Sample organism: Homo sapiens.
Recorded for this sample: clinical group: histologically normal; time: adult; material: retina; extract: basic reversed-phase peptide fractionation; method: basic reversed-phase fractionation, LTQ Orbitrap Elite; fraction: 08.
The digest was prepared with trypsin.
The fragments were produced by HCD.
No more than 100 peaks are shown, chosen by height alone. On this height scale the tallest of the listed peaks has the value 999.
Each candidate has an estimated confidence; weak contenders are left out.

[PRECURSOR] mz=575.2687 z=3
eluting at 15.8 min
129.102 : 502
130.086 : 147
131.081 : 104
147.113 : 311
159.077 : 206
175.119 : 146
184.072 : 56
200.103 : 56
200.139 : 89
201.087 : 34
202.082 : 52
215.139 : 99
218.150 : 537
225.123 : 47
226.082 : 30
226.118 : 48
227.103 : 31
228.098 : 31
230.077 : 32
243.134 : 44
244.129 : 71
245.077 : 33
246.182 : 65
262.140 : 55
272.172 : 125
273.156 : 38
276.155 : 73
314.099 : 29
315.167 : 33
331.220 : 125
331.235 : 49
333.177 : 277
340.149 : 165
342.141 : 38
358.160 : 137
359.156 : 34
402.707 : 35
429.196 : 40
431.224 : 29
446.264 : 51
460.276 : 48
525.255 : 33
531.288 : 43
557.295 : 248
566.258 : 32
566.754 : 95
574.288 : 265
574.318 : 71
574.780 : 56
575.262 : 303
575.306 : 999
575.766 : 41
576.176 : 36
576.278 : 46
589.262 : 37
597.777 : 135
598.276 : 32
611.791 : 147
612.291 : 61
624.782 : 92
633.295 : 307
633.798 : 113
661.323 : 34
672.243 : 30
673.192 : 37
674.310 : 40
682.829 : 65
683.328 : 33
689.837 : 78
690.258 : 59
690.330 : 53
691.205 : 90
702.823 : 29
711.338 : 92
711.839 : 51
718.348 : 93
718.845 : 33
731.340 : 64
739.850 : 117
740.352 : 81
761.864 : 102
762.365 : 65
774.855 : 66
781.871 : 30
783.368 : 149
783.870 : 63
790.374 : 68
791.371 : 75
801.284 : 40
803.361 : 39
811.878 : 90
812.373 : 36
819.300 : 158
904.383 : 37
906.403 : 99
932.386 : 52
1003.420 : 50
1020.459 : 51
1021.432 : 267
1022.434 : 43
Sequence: TGSGGVASSSESN(+0.98)RDRR
Estimated confidence: 95%
Other possibilities: none
Mods: deamidation on N13; Mass error: -2.2 ppm; Matched intensity: 26%; Backbone bonds with an ion: 10 of 16
Peak annotations: [(131.081, "a2"), (159.077, "b2"), (175.119, "y1"), (184.072, "GSG-H2O internal"), (202.082, "GSG internal"), (228.098, "b3-H2O"), (315.167, "GVAS internal"), (331.220, "y2"), (342.141, "b5-H2O"), (402.707, "y6++"), (589.262, "y10-NH3++"), (597.777, "y10++"), (598.276, "y10++ 13C"), (624.782, "y11-NH3++"), (633.295, "y11++"), (633.798, "y11++ 13C"), (674.310, "y12-NH3++"), (682.829, "y12++"), (683.328, "y12++ 13C"), (702.823, "y13-NH3++"), (711.338, "y13++"), (711.839, "y13++ 13C"), (731.340, "y14-NH3++"), (739.850, "y14++"), (740.352, "y14++ 13C"), (774.855, "y15-NH3++"), (783.368, "y15++"), (783.870, "y15++ 13C"), (803.361, "y16-NH3++"), (811.878, "y16++"), (812.373, "y16++ 13C")]